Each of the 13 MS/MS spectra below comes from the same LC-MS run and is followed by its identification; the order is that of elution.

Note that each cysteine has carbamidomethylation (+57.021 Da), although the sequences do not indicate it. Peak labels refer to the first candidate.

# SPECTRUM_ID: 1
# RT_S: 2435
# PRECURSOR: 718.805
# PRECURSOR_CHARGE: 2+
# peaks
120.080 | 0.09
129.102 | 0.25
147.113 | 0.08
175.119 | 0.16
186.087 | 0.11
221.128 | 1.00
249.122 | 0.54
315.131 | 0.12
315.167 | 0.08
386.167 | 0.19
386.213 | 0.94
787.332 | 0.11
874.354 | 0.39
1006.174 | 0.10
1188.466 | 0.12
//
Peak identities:
m/z 120.080: imm. F
m/z 175.119: y1
m/z 186.087: AN internal
m/z 221.128: a2
m/z 249.122: b2
m/z 315.131: ANE internal
m/z 386.213: y3
m/z 787.332: y7
m/z 874.354: y8
m/z 1188.466: y11
Candidates:
1) TFANESGDNDPNR (probable)

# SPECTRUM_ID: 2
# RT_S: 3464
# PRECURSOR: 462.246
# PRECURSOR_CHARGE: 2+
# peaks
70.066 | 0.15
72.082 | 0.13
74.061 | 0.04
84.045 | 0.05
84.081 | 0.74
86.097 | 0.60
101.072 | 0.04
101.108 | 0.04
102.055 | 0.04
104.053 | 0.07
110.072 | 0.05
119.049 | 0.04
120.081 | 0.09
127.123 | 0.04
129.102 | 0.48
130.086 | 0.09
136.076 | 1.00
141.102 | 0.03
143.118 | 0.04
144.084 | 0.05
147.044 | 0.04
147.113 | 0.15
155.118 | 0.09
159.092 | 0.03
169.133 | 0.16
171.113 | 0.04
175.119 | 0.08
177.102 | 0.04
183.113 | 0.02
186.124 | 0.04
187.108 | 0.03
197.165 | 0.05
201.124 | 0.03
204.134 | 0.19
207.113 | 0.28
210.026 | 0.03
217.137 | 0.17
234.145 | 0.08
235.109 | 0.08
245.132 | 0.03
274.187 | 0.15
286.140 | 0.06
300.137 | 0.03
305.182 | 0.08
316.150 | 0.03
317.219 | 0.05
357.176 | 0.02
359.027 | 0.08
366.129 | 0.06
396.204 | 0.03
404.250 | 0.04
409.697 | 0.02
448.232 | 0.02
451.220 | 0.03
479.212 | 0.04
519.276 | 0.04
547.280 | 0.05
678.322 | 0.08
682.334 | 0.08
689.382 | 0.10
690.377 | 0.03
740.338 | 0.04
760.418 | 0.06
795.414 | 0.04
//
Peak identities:
m/z 72.082: imm. V
m/z 84.081: imm. K-NH3
m/z 86.097: imm. L/I
m/z 101.108: imm. K
m/z 129.102: y1-H2O
m/z 130.086: y1-NH3
m/z 136.076: imm. Y
m/z 143.118: GL-CO internal
m/z 147.113: y1
m/z 171.113: GL internal
m/z 207.113: a2
m/z 234.145: y2
m/z 235.109: b2
m/z 286.140: GLD internal
m/z 305.182: y3
m/z 357.176: AGLD internal
m/z 404.250: y4
m/z 519.276: y5
m/z 689.382: y7
m/z 760.418: y8
Candidates:
1) YAGLDVASK (confident)

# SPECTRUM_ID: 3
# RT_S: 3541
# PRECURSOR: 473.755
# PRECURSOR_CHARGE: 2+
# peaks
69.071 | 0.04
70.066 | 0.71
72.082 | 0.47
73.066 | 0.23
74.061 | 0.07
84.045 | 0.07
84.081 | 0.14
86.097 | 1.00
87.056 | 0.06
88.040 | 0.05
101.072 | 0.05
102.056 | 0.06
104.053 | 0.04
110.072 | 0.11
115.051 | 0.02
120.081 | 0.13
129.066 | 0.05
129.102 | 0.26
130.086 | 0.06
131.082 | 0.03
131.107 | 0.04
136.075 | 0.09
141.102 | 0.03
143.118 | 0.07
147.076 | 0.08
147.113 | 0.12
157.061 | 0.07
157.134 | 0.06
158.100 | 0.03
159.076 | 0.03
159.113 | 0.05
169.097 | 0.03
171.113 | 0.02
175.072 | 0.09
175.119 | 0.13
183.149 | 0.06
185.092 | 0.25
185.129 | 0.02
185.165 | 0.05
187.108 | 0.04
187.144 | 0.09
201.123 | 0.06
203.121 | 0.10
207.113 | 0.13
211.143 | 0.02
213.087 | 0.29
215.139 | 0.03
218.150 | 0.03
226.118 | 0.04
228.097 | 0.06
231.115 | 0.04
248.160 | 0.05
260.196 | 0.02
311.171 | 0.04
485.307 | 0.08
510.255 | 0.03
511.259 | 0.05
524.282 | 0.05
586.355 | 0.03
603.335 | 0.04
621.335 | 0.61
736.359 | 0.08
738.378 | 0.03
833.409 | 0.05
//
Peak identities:
m/z 70.066: imm. P
m/z 72.082: imm. V
m/z 86.097: imm. L/I
m/z 88.040: imm. D
m/z 136.075: imm. Y
m/z 175.119: y1
m/z 183.149: a2
m/z 185.092: PS internal
m/z 211.143: b2
m/z 213.087: PD internal
m/z 311.171: y5++
m/z 510.255: b5
m/z 524.282: y4
m/z 621.335: y5
m/z 736.359: y6
m/z 833.409: y7
Candidates:
1) IPDPSYVR (confident)

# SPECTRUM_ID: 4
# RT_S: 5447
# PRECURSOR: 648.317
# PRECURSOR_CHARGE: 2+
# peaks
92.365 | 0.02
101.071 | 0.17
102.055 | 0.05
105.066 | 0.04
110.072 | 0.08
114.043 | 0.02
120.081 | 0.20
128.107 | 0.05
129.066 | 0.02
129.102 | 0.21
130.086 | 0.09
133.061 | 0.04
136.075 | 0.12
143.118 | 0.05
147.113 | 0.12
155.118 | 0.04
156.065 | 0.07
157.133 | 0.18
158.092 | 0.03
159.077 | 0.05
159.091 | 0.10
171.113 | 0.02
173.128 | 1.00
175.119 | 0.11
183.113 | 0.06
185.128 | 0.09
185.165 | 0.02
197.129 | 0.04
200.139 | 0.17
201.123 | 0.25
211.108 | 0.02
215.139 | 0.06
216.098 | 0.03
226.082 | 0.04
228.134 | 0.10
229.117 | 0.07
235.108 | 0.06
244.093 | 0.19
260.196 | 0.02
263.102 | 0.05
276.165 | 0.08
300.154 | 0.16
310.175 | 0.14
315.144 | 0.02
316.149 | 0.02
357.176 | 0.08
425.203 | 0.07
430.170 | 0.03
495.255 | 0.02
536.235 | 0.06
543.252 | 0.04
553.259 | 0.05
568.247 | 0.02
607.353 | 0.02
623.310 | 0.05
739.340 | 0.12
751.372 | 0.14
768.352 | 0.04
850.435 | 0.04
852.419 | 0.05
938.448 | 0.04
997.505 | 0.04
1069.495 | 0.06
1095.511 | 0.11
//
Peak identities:
m/z 101.071: imm. Q
m/z 129.102: y1-H2O
m/z 130.086: y1-NH3
m/z 136.075: imm. Y
m/z 147.113: y1
m/z 159.091: imm. W
m/z 173.128: a2
m/z 183.113: b2-H2O
m/z 201.123: b2
m/z 216.098: DQ-CO internal
m/z 244.093: DQ internal
m/z 310.175: y2
m/z 315.144: WQ internal
m/z 316.149: b3
m/z 357.176: DQL internal
m/z 425.203: y3
m/z 430.170: WQD internal
m/z 536.235: y4-NH3
m/z 543.252: DQLW internal
m/z 553.259: y4
m/z 739.340: y5
m/z 852.419: y6
m/z 1095.511: y8
Candidates:
1) TVDQLWQDYK (confident)
Probable co-eluting peptide: AIDFVGAGASNFK (2+, m/z 648.83): b2 185.128, b3 300.154, y4 495.255, y6 623.310, y8 751.372, y9 850.435, y10 997.505

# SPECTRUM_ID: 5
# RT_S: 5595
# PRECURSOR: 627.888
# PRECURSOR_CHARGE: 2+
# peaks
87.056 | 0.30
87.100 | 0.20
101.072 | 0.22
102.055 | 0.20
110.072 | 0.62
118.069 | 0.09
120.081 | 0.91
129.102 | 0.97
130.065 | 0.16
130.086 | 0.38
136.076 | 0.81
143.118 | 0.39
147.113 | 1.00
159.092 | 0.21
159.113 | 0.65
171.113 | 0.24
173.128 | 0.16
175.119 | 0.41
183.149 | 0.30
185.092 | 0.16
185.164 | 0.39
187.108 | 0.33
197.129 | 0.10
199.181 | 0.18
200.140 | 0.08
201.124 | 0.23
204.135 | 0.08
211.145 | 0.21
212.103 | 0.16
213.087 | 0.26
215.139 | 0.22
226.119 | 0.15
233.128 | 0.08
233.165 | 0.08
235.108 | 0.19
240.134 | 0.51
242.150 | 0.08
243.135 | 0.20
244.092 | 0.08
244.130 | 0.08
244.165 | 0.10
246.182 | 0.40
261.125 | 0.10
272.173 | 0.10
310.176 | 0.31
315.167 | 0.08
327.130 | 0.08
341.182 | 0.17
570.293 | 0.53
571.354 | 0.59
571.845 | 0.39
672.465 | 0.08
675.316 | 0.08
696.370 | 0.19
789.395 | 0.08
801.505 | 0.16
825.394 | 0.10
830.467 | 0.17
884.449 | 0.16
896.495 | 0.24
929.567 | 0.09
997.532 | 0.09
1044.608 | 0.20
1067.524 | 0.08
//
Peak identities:
m/z 102.055: imm. E
m/z 129.102: y1-H2O
m/z 130.086: y1-NH3
m/z 147.113: y1
m/z 183.149: a2
m/z 211.145: b2
m/z 246.182: y2
m/z 341.182: PDK internal
m/z 571.354: y10++
m/z 672.465: y6
m/z 801.505: y7
m/z 896.495: b8
Candidates:
1) IPDKEILSIVK (confident)

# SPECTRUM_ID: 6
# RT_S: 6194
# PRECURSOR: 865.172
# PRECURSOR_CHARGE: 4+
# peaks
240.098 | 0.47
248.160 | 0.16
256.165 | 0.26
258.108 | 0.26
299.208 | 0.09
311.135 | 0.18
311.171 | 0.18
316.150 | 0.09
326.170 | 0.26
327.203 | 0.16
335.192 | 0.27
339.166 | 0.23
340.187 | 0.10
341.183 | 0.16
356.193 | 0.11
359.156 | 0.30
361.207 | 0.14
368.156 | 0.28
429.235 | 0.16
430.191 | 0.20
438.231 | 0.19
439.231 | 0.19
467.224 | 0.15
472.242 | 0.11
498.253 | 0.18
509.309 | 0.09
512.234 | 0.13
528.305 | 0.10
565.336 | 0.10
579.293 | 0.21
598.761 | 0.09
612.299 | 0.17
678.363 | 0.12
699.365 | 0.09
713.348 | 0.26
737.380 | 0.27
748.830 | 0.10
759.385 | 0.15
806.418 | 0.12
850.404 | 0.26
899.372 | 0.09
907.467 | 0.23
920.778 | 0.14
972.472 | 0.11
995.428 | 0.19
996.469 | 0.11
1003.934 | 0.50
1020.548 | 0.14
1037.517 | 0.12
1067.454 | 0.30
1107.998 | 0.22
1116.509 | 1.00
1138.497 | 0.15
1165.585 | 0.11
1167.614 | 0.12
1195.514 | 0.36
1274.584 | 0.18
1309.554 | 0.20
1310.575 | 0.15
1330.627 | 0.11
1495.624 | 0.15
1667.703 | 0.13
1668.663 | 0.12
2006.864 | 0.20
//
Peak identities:
m/z 240.098: EQ-H2O internal
m/z 248.160: y2
m/z 256.165: GVV internal
m/z 258.108: EQ internal
m/z 316.150: SLD internal
m/z 326.170: b3-H2O
m/z 327.203: AGVV internal
m/z 335.192: y3
m/z 340.187: PIE internal
m/z 341.183: DPK internal
m/z 356.193: QAGV internal
m/z 359.156: TEQ internal
m/z 429.235: LSLD internal
m/z 430.191: TEQA internal
m/z 438.231: DPKP internal
m/z 472.242: b4
m/z 498.253: y4
m/z 512.234: PIEGD internal
m/z 565.336: PKPIE internal
m/z 612.299: y5
m/z 699.365: b7
m/z 713.348: y6
m/z 850.404: y7
m/z 972.472: y27+++
m/z 995.428: y18-NH3++
m/z 1003.934: y18++
m/z 1067.454: y9
m/z 1107.998: y20-NH3++
m/z 1116.509: y20++
m/z 1138.497: y10
m/z 1195.514: y11
m/z 1309.554: y12
m/z 1330.627: y24++
m/z 1495.624: y13
m/z 1667.703: y15
m/z 2006.864: y18
Candidates:
1) ITEQAGVVLSLDPKPIEGDWNGAGCHTNYSTK (confident)

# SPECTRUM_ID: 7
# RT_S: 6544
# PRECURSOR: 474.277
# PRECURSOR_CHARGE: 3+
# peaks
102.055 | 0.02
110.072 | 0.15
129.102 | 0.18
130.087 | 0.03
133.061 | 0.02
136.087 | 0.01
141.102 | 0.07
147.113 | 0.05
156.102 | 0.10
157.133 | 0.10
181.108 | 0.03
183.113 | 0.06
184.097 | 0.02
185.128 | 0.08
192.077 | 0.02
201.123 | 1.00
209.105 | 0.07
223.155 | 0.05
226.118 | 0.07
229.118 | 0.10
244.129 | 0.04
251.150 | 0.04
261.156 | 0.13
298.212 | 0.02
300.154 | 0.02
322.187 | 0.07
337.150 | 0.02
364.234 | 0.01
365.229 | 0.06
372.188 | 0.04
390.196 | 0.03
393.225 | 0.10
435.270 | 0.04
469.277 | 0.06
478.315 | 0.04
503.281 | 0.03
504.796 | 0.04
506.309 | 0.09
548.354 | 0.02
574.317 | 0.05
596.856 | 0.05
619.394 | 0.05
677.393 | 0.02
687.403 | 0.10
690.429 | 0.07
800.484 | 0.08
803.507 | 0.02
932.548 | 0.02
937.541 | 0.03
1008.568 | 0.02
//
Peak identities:
m/z 102.055: imm. E
m/z 110.072: imm. H
m/z 129.102: y1-H2O
m/z 130.087: y1-NH3
m/z 147.113: y1
m/z 157.133: IA-CO internal
m/z 185.128: IA internal
m/z 201.123: a2
m/z 223.155: HI-CO internal
m/z 229.118: b2
m/z 244.129: y2-NH3
m/z 251.150: HI internal
m/z 261.156: y2
m/z 298.212: IAL internal
m/z 300.154: b3
m/z 322.187: LAH internal
m/z 364.234: HIL internal
m/z 372.188: y3-H2O
m/z 390.196: y3
m/z 393.225: ALAH internal
m/z 435.270: LAHI internal
m/z 469.277: y8++
m/z 503.281: y4
m/z 504.796: y9++
m/z 574.317: y5
m/z 596.856: y11++
m/z 687.403: y6
m/z 800.484: y7
m/z 937.541: y8
Candidates:
1) DIALAHILALENK (confident)

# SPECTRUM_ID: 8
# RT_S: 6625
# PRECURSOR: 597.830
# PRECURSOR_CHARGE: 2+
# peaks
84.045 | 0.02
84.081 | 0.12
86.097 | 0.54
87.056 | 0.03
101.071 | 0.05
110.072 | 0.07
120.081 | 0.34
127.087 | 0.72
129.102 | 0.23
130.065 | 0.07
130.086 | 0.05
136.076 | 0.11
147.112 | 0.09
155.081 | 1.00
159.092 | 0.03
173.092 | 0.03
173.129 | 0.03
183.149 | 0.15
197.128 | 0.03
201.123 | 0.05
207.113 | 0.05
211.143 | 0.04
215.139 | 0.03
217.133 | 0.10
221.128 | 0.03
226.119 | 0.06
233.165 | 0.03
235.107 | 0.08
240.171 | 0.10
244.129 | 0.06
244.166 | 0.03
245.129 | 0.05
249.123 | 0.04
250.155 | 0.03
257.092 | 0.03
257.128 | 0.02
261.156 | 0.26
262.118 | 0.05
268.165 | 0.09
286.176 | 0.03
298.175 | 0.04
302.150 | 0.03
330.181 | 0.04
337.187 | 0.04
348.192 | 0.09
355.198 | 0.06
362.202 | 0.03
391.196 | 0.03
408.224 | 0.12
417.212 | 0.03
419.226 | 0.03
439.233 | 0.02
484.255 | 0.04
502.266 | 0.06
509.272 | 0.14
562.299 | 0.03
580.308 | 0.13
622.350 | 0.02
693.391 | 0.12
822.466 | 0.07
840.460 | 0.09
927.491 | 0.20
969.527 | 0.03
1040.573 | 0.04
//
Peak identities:
m/z 84.081: imm. K-NH3
m/z 86.097: imm. L/I
m/z 87.056: imm. N
m/z 120.081: imm. F
m/z 127.087: a2
m/z 129.102: y1-H2O
m/z 130.086: y1-NH3
m/z 147.112: y1
m/z 155.081: b2
m/z 173.092: AT internal
m/z 173.129: IS-CO internal
m/z 183.149: PI-CO internal
m/z 201.123: IS internal
m/z 207.113: SF-CO internal
m/z 211.143: PI internal
m/z 221.128: TF-CO internal
m/z 235.107: SF internal
m/z 240.171: a3
m/z 244.129: y2-NH3
m/z 249.123: TF internal
m/z 250.155: b3-H2O
m/z 261.156: y2
m/z 262.118: FN internal
m/z 268.165: b3
m/z 286.176: LAT internal
m/z 298.175: PIS internal
m/z 330.181: ISF-H2O internal
m/z 337.187: b4-H2O
m/z 348.192: ISF internal
m/z 355.198: b4
m/z 391.196: y3-NH3
m/z 408.224: y3
m/z 419.226: SFLA internal
m/z 484.255: b5-H2O
m/z 502.266: b5
m/z 509.272: y4
m/z 562.299: y5-H2O
m/z 580.308: y5
m/z 693.391: y6
m/z 840.460: y7
m/z 927.491: y8
m/z 1040.573: y9
Candidates:
1) GPISFLATFNK (confident)

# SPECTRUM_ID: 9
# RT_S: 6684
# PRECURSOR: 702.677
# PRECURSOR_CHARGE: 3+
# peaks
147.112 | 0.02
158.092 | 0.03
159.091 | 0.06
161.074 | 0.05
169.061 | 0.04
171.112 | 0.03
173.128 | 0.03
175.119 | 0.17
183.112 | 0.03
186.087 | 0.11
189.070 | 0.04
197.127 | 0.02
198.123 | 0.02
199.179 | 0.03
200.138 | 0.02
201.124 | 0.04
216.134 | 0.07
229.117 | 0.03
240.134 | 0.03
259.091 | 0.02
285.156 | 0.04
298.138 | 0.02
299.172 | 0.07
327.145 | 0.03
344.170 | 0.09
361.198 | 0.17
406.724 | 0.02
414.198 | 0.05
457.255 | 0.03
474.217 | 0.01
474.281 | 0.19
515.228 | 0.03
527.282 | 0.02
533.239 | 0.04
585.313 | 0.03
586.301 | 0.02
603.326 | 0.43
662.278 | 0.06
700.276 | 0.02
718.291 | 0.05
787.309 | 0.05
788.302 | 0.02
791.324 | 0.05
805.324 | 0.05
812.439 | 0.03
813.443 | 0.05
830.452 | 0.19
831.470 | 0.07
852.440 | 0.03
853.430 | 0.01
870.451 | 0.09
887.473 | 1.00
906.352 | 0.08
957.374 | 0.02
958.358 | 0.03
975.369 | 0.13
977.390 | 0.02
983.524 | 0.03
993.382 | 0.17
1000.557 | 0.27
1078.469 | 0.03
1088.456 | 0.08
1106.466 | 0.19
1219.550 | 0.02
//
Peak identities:
m/z 158.092: y1-NH3
m/z 159.091: imm. W
m/z 161.074: a2
m/z 171.112: LG internal
m/z 173.128: SL-CO internal
m/z 175.119: y1
m/z 183.112: SL-H2O internal
m/z 186.087: GQ internal
m/z 189.070: b2
m/z 198.123: SK-H2O internal
m/z 201.124: SL internal
m/z 216.134: SK internal
m/z 229.117: VE internal
m/z 259.091: EE internal
m/z 285.156: GQV internal
m/z 299.172: LGQ internal
m/z 344.170: y2-NH3
m/z 361.198: y2
m/z 406.724: y6-H2O++
m/z 414.198: GQVE internal
m/z 457.255: y3-NH3
m/z 474.217: SKEE internal
m/z 474.281: y3
m/z 515.228: b5-H2O
m/z 533.239: b5
m/z 585.313: y4-H2O
m/z 586.301: y4-NH3
m/z 603.326: y4
m/z 662.278: b6
m/z 791.324: b7
m/z 812.439: y6-H2O
m/z 830.452: y6
m/z 870.451: y7-NH3
m/z 887.473: y7
m/z 906.352: b8
m/z 975.369: b9-H2O
m/z 983.524: y8-NH3
m/z 993.382: b9
m/z 1000.557: y8
m/z 1078.469: a10
m/z 1088.456: b10-H2O
m/z 1106.466: b10
m/z 1219.550: b11
Candidates:
1) GMSKEEEDSLLGQVEIWR (confident)

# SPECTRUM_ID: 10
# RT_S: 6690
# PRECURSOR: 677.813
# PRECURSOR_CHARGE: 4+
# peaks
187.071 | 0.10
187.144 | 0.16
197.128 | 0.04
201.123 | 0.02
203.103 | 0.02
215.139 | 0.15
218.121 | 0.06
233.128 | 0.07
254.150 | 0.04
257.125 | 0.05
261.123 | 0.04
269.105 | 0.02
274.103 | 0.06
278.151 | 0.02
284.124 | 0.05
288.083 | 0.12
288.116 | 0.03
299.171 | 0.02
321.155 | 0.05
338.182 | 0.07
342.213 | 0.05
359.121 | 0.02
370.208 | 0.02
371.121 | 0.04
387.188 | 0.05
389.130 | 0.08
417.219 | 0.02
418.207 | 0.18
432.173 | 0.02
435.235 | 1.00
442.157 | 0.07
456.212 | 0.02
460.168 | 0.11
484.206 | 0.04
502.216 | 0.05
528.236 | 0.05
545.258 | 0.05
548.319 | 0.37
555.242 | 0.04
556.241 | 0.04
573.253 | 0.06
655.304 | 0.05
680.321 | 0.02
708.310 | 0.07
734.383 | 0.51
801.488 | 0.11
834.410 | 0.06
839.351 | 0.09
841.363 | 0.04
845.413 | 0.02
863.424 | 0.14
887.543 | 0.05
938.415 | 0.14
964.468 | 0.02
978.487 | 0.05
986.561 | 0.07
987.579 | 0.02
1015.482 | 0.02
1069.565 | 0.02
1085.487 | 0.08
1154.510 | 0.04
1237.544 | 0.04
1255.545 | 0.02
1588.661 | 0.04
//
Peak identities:
m/z 187.071: DA internal
m/z 187.144: a2
m/z 197.128: b2-H2O
m/z 215.139: b2
m/z 218.121: y3++
m/z 233.128: PY-CO internal
m/z 254.150: b3-H2O
m/z 261.123: PY internal
m/z 269.105: HM internal
m/z 274.103: TGD internal
m/z 284.124: DAP internal
m/z 288.083: GDD internal
m/z 321.155: y2-NH3
m/z 338.182: y2
m/z 359.121: GDDA internal
m/z 387.188: b4
m/z 389.130: TGDD internal
m/z 418.207: y3-NH3
m/z 435.235: y3
m/z 484.206: b5-H2O
m/z 502.216: b5
m/z 545.258: a6
m/z 548.319: y4
m/z 555.242: b6-H2O
m/z 573.253: b6
m/z 680.321: y17+++
m/z 708.310: PGETWH internal
m/z 734.383: y6
m/z 845.413: y7-H2O
m/z 863.424: y7
m/z 964.468: y8
Candidates:
1) ITGDDAPGETWHMVFSTEGEIPYR (probable)

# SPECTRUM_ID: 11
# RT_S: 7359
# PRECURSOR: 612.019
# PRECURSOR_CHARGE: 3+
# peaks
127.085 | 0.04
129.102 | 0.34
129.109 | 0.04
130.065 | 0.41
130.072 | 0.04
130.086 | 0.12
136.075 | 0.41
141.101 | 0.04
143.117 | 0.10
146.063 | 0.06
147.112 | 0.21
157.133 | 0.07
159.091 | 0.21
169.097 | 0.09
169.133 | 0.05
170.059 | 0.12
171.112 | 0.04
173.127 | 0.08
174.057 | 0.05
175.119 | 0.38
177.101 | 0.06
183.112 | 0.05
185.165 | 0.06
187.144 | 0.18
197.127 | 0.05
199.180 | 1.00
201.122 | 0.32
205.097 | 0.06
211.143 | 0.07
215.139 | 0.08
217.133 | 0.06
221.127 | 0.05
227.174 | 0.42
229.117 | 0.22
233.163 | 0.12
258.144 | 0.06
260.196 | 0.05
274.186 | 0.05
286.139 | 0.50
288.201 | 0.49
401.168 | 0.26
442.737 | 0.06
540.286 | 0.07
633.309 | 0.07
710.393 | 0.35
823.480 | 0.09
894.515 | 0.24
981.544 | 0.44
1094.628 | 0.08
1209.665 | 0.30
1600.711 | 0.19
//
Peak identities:
m/z 143.117: GI-CO internal
m/z 171.112: GI internal
m/z 173.127: IS-CO internal
m/z 175.119: y1
m/z 183.112: IS-H2O internal
m/z 199.180: a2
m/z 201.122: IS internal
m/z 227.174: b2
m/z 229.117: ID internal
m/z 286.139: IDG internal
m/z 288.201: y2
m/z 401.168: DGID internal
m/z 540.286: y4
m/z 710.393: y6
m/z 823.480: y7
m/z 894.515: y8
m/z 981.544: y9
m/z 1094.628: y10
m/z 1209.665: y11
Candidates:
1) IIIDGIDISALGLHDLR (confident)

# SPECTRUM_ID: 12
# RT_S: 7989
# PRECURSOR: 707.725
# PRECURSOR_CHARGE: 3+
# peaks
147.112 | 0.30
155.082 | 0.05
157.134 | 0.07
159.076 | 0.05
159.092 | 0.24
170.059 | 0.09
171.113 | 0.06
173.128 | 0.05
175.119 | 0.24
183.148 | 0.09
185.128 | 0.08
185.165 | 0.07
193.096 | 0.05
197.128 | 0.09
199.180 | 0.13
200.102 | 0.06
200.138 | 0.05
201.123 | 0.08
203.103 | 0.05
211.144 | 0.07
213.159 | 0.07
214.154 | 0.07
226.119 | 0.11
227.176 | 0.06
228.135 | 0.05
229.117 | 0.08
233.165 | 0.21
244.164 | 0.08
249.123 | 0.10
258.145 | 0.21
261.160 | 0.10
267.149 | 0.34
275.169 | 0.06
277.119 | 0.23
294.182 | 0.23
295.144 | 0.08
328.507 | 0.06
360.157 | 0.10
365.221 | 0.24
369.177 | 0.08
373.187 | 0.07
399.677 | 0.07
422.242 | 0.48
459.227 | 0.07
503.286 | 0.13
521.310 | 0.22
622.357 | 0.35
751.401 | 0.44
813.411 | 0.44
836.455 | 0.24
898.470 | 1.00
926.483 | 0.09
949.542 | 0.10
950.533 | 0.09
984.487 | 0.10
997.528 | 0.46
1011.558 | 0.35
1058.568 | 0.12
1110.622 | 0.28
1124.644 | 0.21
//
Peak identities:
m/z 147.112: y1
m/z 157.134: LA-CO internal
m/z 173.128: TV-CO internal
m/z 185.128: LA internal
m/z 199.180: LI-CO internal
m/z 200.102: AQ internal
m/z 201.123: TV internal
m/z 211.144: b2-NH3
m/z 227.176: LI internal
m/z 228.135: VGA internal
m/z 249.123: FE-CO internal
m/z 258.145: KE internal
m/z 261.160: y5++
m/z 277.119: FE internal
m/z 294.182: y2
m/z 365.221: y3
m/z 422.242: y4
m/z 503.286: LIFE internal
m/z 521.310: y5
m/z 622.357: y6
m/z 751.401: y7
m/z 813.411: b7
m/z 898.470: y8
m/z 926.483: b8
m/z 997.528: b9
m/z 1011.558: y9
m/z 1110.622: b10
m/z 1124.644: y10
Candidates:
1) VKEEAQQLALIFETVGAFK (confident)

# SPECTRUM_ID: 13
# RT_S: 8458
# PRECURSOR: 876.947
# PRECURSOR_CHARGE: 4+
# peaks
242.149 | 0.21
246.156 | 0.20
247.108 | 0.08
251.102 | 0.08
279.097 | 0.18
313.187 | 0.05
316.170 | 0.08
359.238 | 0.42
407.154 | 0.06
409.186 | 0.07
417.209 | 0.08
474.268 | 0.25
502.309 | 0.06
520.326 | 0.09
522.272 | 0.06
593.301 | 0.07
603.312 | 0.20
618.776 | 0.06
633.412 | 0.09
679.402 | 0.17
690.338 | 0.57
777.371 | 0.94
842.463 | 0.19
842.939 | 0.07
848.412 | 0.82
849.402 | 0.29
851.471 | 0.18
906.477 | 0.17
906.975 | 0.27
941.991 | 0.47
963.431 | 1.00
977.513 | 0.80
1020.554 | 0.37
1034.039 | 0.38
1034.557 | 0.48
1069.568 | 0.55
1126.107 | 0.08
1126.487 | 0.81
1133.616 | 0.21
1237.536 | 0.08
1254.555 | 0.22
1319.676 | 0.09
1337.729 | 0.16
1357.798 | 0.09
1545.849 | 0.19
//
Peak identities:
m/z 242.149: LQ internal
m/z 246.156: y2
m/z 251.102: YD-CO internal
m/z 279.097: YD internal
m/z 313.187: ALQ internal
m/z 359.238: y3
m/z 407.154: QYD internal
m/z 474.268: y4
m/z 502.309: b5-H2O
m/z 520.326: b5
m/z 603.312: y5
m/z 618.776: y11-H2O++
m/z 633.412: b6
m/z 690.338: y6
m/z 777.371: y7
m/z 848.412: y8
m/z 851.471: b8
m/z 906.477: b17++
m/z 906.975: b17++ iso1
m/z 941.991: b18++
m/z 963.431: y9
m/z 977.513: b19++
m/z 1034.039: b20++
m/z 1069.568: b21++
m/z 1126.107: b22++
m/z 1126.487: y10
m/z 1133.616: b11
m/z 1237.536: y11-NH3
m/z 1254.555: y11
m/z 1319.676: b13
m/z 1545.849: b15
Candidates:
1) ILGVHIM(ox)APNAGELIHEAAIALQYDASSEDIAR (confident)

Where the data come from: Sample species: Glycine max. The sample: material: leaf; setting: growth chamber, vermiculite; time: 28 days after planting. The proteins underwent trypsin digestion. Instrument = Q Exactive HF.